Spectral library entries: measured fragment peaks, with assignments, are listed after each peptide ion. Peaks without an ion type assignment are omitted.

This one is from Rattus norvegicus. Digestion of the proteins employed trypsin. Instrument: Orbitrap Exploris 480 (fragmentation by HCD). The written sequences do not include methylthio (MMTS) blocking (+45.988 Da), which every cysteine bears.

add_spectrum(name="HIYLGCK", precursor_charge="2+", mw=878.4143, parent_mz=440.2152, peaks=[(110.071,1.00,"Imm-H"),(129.102,0.87,"y1-H2O"),(130.086,0.62,"y1-NH3"),(136.076,0.38,"Imm-Y"),(147.113,0.89,"y1"),(223.156,0.45,"a2"),(251.150,0.31,"b2"),(353.133,0.17,"y3"),(629.277,0.30,"y5"),(742.354,0.22,"y6")])
Conf.: probable, 95%